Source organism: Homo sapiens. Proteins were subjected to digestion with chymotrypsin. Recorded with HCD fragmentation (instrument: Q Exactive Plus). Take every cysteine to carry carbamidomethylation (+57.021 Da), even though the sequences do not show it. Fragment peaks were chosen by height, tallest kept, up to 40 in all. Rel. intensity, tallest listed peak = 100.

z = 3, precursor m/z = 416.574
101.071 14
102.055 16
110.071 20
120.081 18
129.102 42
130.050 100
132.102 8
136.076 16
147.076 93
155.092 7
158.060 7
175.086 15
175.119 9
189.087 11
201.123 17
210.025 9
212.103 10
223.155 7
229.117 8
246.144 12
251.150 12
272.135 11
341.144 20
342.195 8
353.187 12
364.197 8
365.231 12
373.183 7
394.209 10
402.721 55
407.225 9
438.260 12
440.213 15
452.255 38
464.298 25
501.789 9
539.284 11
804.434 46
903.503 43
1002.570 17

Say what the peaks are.
147.076: y1 | 246.144: y2 | 365.231: b3 | 464.298: b4 | 804.434: b7 | 402.721: b7^2 | 903.503: b8 | 452.255: b8^2 | 1002.570: b9 | 501.789: b9^2 | 130.050: y1-17 | 229.117: y2-17 | 394.209: b7-17^2 | 212.103: int. PN | 341.144: int. PNE | 440.213: int. VPNE | 539.284: int. PNEVV | 101.071: imm(Q) | 102.055: imm(E) | 110.071: imm(H)

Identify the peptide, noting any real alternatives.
{"KHVVPNEVVVQ": "99%"}

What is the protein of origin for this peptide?
Gelsolin (GSN, P06396), residues 177 to 187; number of other genes with the same peptide: 1.

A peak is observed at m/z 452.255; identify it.
For m/z 452.255, the assignment is b8^2: the first 8 residues (KHVVPNEV), charge 2+.

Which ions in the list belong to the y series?
y1 and y2.

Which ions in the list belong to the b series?
b3, b4, b7, b8 and b9.